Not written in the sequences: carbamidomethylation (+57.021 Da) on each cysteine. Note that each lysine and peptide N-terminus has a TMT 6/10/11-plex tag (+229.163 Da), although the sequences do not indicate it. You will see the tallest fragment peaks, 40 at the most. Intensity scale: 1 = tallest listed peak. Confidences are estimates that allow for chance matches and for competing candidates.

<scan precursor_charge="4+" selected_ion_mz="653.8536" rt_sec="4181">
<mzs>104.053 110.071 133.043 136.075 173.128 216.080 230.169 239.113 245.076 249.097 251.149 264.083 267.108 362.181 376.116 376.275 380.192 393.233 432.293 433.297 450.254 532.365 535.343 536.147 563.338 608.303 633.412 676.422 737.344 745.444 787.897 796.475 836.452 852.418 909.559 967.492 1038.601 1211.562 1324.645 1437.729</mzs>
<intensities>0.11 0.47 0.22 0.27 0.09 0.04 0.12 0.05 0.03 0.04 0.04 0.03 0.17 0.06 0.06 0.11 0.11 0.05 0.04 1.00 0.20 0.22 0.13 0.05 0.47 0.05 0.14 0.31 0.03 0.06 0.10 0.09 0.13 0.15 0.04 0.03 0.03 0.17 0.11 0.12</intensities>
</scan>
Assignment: YGIICMEDLIHEIYTVGK
Confidence: firm
PTMs: only the fixed ones | Formula: C113[13C]8H192N24[15N]2O33S2 | Theoretical neutral mass: 2611.3796 Da | Mass error: +2.2 ppm | Matched intensity: 94% | Backbone bonds with an ion: 16 of 17 | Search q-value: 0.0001 | Protein match: Large ribosomal subunit protein uL30 (RPL7, P18124) | Position in protein: 182-199 | Species: Homo sapiens | Precursor neutral mass: 2611.385 Da | Residues whose order the peaks leave open: E7-D8
Marked peaks:
104.053  immonium M
110.071  immonium H
133.043  immonium C(cam)
136.075  immonium Y
230.169  whole tag
239.113  int(HE-CO)
245.076  int(ED)
249.097  int(HE-H2O)
251.149  int(IH)
267.108  int(HE)
362.181  int(IHE-H2O)
376.116  int(MED)
376.275  y1
380.192  int(IHE)
393.233  b1
433.297  y2
450.254  b2
532.365  y3
535.343  a3
536.147  int(CMED)
563.338  b3
633.412  y4
676.422  b4
787.897  b11++
796.475  y5
836.452  b5
852.418  b12++
909.559  y6
967.492  b6
1038.601  y7
1211.562  b8
1324.645  b9
1437.729  b10

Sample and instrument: The sample is from Homo sapiens. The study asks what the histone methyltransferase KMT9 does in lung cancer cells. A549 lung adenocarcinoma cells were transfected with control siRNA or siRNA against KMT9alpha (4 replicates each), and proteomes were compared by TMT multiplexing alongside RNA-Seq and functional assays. The sample: strain: A549; material: cells; time: 3 days after transfection; medium: DMEM with 10% fetal calf serum; mixed conditions: siControl and siKMT9alpha knock-down, 4 replicates each. The protein sample was treated with trypsin for digestion. Acquisition: HCD on Q Exactive.